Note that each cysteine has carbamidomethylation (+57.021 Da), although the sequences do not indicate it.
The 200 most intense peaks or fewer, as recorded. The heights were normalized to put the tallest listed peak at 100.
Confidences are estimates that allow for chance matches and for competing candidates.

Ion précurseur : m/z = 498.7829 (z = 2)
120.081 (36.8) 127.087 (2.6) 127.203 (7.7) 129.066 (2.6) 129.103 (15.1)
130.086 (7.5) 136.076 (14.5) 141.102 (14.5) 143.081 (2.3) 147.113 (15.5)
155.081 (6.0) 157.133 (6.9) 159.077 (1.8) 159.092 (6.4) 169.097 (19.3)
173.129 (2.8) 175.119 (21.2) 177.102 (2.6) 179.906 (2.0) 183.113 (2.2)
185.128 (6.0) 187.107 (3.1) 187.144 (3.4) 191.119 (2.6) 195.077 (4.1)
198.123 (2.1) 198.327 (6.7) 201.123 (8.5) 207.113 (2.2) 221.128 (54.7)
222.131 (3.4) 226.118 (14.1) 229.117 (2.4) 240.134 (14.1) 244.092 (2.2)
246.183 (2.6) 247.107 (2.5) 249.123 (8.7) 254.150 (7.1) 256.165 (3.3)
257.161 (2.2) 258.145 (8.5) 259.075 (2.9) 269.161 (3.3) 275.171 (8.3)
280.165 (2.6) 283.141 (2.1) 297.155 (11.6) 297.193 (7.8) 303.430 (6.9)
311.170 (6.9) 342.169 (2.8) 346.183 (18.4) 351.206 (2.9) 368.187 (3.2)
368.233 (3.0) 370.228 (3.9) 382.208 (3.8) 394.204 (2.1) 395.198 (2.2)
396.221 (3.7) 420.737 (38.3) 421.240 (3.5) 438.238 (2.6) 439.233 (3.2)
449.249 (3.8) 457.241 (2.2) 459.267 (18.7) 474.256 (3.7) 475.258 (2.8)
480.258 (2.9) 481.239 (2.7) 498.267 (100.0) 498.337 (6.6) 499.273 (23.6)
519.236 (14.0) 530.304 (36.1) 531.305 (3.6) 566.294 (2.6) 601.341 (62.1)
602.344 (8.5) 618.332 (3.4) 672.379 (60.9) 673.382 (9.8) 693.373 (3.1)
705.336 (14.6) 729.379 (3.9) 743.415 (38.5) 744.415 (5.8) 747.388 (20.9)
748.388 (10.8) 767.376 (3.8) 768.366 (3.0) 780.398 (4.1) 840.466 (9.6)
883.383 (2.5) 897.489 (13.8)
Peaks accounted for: {"175.119": "y1", "346.183": "y3", "459.267": "y4", "530.304": "y5", "601.341": "y6", "672.379": "y7", "743.415": "y8", "840.466": "y9", "420.737": "y9^2+", "897.489": "y10", "449.249": "y10^2+", "254.150": "b3", "396.221": "b5", "129.103": "a2", "127.087": "GP-CO internal", "141.102": "PA-CO internal", "143.081": "AA internal", "155.081": "GP internal", "157.133": "AI-CO internal", "169.097": "PA internal", "185.128": "AI internal", "226.118": "GPA internal", "240.134": "PAA internal", "256.165": "AAI internal", "297.155": "GPAA internal", "311.170": "PAAA internal", "382.208": "PAAAA internal", "421.240": "y9^2+ isotope", "531.305": "y5 isotope", "602.344": "y6 isotope", "673.382": "y7 isotope", "744.415": "y8 isotope"}
Leading candidate: VGPAAAAIGNR (confidence 0.99)
Modifications: none; Elemental formula: C42H73N15O13; Calculated monoisotopic mass: 995.5512 Da; Explained intensity: 49%; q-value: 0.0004; Measured neutral mass: 995.551 Da

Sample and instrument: The protein sample was treated with trypsin for digestion. Precursor fragmentation: HCD.